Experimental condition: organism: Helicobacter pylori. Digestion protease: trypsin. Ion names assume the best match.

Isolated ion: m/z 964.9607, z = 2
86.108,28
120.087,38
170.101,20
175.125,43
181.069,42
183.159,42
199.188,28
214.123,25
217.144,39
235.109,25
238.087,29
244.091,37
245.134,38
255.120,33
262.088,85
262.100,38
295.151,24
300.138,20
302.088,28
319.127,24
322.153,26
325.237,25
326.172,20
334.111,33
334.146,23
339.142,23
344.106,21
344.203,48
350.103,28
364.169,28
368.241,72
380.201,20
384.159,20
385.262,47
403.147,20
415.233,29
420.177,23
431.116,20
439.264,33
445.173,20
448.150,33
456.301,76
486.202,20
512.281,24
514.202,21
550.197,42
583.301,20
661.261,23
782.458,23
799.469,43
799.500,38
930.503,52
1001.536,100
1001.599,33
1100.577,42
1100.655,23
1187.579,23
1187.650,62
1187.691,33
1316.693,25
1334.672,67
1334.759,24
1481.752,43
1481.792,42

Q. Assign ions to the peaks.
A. 175.13 is y_1, 262.09 is b_2, 300.14 is int AMP, 302.09 is b_3-NH3, 334.11 is int M(+15.99)GE, 334.15 is int GEF, 344.20 is int PFV, 368.24 is y_3-NH3, 384.16 is b_4-CH4SO, 385.26 is y_3, 415.23 is int PFVA, 431.12 is b_4-NH3, 439.26 is y_4-NH3, 448.15 is b_4, 456.30 is y_4, 782.46 is y_7-NH3, 799.47 is y_7, 930.50 is y_8, 1001.54 is y_9, 1100.66 is y_10, 1187.65 is y_11, 1316.69 is y_12-H2O, 1334.76 is y_12, 1481.79 is y_13

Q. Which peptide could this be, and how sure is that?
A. NM(+15.99)GEFFSVAMPFVAPLR (99%)